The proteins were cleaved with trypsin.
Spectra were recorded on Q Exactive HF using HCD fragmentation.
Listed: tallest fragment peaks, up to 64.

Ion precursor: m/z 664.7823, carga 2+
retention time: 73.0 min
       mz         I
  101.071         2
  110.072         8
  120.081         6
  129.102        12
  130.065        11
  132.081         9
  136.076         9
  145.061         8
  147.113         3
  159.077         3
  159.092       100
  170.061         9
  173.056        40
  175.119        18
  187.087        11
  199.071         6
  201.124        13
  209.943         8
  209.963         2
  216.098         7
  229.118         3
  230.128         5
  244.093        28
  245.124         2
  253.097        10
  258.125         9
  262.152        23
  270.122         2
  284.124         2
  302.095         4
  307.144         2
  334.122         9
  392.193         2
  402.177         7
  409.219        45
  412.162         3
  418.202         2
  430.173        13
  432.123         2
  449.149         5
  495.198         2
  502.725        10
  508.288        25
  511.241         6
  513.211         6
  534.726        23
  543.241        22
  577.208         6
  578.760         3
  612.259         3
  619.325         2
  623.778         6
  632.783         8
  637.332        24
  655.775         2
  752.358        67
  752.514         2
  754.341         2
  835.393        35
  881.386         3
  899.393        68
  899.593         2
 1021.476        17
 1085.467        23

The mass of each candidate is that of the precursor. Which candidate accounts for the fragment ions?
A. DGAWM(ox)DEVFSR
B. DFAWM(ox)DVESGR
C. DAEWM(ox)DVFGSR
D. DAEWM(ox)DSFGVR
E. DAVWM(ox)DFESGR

Choice A (DGAWM(ox)DEVFSR). Totals of matched b and y ions: 14 for A, 1 for B, 2 for C, 1 for D and 1 for E.

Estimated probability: 99%
Fragment matches: immonium W at 159.092 | y7 at 899.393 | y6 at 752.358 | y3 at 409.219 | b2 at 173.056 | y7-CH4SO at 835.393 | b3 at 244.093 | y4 at 508.288 | y5 at 637.332 | y2 at 262.152 | y8-NH3++ at 534.726 | y8 at 1085.467 | y8++ at 543.241 | y1 at 175.119 | y8-CH4SO at 1021.476 | b4 at 430.173 | int(EV-CO) at 201.124 | int(AW) at 258.125 | int(WM(ox)) at 334.122 | a2 at 145.061 | precursor-CH4SO++ at 632.783 | a3 at 216.098 | a4 at 402.177 | immonium F at 120.081 | y8-CH4SO++ at 511.241 | b5-CH4SO at 513.211 | b5 at 577.208 | int(AW-CO) at 230.128 | int(WM(ox)D) at 449.149 | b4-H2O at 412.162 | int(EV) at 229.118 | y7-H2O at 881.386 | y9++ at 578.760 | precursor-H2O++ at 655.775 | y2-NH3 at 245.124 | y5-H2O at 619.325 | y3-NH3 at 392.193